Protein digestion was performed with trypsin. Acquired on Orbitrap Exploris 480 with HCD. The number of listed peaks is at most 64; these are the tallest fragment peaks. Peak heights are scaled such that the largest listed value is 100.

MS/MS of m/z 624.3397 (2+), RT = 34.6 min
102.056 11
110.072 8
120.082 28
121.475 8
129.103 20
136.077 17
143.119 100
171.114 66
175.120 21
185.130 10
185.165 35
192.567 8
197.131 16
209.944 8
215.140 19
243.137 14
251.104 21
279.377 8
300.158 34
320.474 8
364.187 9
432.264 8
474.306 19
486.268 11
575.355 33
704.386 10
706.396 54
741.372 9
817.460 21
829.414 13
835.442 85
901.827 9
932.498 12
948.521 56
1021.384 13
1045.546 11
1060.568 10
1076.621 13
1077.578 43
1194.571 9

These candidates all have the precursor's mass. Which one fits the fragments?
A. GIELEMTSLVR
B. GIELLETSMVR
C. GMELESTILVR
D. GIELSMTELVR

GIELEMTSLVR, labeled A. b and y ions with a match: 9 for A, 6 for B, 1 for C and 6 for D.

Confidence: high
Fragment matches: {"143.119": "a2", "835.442": "y7", "171.114": "b2", "948.521": "y8", "706.396": "y6", "1077.578": "y9", "300.158": "b3", "575.355": "y5", "175.120": "y1", "474.306": "y4", "215.140": "IE-CO internal", "243.137": "IE internal", "102.056": "imm. E"}